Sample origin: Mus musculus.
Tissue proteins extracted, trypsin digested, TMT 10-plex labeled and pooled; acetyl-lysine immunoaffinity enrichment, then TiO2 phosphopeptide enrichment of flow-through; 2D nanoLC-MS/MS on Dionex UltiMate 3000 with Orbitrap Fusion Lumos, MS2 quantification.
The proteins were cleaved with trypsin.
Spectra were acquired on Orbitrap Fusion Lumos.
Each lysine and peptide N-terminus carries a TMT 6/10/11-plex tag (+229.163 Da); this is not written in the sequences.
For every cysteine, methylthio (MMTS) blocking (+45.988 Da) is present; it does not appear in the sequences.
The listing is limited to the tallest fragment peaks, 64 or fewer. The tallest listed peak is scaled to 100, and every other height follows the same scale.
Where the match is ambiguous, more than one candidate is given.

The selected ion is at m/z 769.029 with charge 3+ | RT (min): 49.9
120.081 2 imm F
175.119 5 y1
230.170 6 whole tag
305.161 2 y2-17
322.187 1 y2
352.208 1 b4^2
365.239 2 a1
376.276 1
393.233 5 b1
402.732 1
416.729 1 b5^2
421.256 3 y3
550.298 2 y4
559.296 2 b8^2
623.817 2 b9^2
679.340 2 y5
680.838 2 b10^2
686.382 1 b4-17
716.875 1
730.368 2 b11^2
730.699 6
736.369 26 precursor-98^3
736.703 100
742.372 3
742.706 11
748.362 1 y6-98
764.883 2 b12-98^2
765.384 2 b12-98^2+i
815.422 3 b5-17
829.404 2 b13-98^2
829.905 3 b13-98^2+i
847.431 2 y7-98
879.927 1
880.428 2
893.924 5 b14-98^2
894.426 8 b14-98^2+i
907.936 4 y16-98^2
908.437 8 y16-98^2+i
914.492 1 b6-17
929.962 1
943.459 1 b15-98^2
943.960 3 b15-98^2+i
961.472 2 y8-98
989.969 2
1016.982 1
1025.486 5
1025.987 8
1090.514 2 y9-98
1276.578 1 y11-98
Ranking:
1. YPGREVGEENVS(ph)EEVFR (confidence 0.99)
Modified residues: phosphorylation on S12; Formula: C94[13C]4H151N25[15N]O36P; Calculated mass: 2304.0626 Da; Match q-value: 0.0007; Protein match: Histidine-rich calcium-binding protein (Hrc, Q9WVE4); Location: 93-109; Taxon: Mus musculus; Neutral mass: 2304.065 Da